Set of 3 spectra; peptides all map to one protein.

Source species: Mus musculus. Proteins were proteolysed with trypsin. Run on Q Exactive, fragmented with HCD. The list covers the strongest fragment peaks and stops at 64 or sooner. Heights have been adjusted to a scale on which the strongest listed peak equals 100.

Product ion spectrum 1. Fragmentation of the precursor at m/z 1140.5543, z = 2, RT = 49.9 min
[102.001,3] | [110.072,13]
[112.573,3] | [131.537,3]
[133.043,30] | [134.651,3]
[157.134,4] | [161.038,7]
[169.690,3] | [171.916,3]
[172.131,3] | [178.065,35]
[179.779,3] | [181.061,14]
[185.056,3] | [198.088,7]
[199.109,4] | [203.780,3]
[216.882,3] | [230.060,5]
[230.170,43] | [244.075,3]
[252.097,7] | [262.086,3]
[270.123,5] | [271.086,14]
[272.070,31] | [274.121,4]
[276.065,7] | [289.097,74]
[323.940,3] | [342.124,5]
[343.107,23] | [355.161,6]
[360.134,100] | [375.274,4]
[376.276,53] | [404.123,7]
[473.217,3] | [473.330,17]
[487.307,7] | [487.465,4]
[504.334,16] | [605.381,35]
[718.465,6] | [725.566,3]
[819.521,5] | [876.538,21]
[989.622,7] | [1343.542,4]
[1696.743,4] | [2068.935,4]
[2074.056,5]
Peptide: C[Carbamidomethyl]QAIC[Carbamidomethyl]DQWDNLGTLTQK[TMT6plex] 99%
Marked peaks: 376.276: y1, 504.334: y2, 605.381: y3, 718.465: y4, 819.521: y5, 876.538: y6, 989.622: y7, 289.097: b2, 360.134: b3, 473.217: b4, 487.307: y2-NH3, 271.086: b2-H2O, 272.070: b2-NH3, 342.124: b3-H2O, 343.107: b3-NH3, 133.043: a1, 274.121: internal IC[Carbamidomethyl], 276.065: internal C[Carbamidomethyl]D, 404.123: internal C[Carbamidomethyl]DQ, 230.170: whole tag

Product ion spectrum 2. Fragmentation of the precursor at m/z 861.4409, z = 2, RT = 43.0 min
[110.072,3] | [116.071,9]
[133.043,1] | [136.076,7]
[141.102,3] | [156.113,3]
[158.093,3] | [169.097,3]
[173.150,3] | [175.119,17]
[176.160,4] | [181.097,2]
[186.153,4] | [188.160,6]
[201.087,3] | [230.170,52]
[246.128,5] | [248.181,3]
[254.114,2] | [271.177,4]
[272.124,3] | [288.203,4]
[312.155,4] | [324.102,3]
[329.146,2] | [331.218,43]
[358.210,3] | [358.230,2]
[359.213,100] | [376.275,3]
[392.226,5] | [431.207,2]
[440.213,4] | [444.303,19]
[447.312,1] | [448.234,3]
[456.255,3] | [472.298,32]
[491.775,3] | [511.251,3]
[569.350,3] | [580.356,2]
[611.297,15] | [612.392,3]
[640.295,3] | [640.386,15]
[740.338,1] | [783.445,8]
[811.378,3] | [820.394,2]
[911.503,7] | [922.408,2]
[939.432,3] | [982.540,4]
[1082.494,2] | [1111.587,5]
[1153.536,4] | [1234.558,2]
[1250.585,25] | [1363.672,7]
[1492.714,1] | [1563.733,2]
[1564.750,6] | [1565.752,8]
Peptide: [TMT6plex]-ELPAE[Methyl]QAEYC[Carbamidomethyl]IR 90%
Marked peaks: 175.119: y1, 288.203: y2, 448.234: y3, 611.297: y4, 740.338: y5, 811.378: y6, 939.432: y7, 1082.494: y8, 1153.536: y9, 1250.585: y10, 1363.672: y11, 359.213: b1, 472.298: b2, 569.350: b3, 640.386: b4, 783.445: b5, 911.503: b6, 982.540: b7, 1111.587: b8, 158.093: y1-NH3, 271.177: y2-NH3, 431.207: y3-NH3, 922.408: y7-NH3, 331.218: a1, 444.303: a2, 612.392: a4, 141.102: internal PA-CO, 169.097: internal PA, 201.087: internal AE, 254.114: internal E[Methyl]Q-H2O, 272.124: internal E[Methyl]Q, 312.155: internal PAE[Methyl], 324.102: internal YC[Carbamidomethyl], 329.146: internal QAE, 440.213: internal PAE[Methyl]Q, 511.251: internal PAE[Methyl]QA, 640.295: internal PAE[Methyl]QAE, 133.043: C(cam) immonium, 136.076: Y immonium, 230.170: whole tag

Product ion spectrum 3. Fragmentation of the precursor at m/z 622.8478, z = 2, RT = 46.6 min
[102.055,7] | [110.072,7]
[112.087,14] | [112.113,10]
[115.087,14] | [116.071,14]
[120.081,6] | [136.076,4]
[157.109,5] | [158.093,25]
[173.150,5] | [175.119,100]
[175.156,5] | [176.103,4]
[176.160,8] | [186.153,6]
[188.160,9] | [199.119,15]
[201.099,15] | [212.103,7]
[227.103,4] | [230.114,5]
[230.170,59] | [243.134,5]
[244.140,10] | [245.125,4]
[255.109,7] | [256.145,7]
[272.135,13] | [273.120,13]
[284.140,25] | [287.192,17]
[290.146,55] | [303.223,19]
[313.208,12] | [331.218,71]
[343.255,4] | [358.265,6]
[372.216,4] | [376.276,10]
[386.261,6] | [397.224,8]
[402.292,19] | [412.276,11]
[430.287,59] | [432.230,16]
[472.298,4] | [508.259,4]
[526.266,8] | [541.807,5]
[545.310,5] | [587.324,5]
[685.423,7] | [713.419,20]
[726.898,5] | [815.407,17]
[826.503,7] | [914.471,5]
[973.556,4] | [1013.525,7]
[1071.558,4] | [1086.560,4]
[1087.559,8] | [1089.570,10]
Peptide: [TMT6plex]-TVPWLEN[Deamidated]R 99%
Marked peaks: 175.119: y1, 290.146: y2, 815.407: y6, 914.471: y7, 331.218: b1, 430.287: b2, 713.419: b4, 826.503: b5, 157.109: y1-H2O, 158.093: y1-NH3, 272.135: y2-H2O, 273.120: y2-NH3, 412.276: b2-H2O, 303.223: a1, 402.292: a2, 685.423: a4, 243.134: internal LE, 256.145: internal PW-CO, 284.140: internal PW, 397.224: internal PWL, 526.266: internal PWLE, 102.055: E immonium, 112.087: R-NH3 immonium, 230.170: whole tag

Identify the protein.
Alpha-actinin-3 (Actn3, O88990).

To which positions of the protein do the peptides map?
TVPWLENR (306-313), CQAICDQWDNLGTLTQK (489-505), ELPAEQAEYCIR (859-870).

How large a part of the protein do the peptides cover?
37 of 900 residues, which is 4%.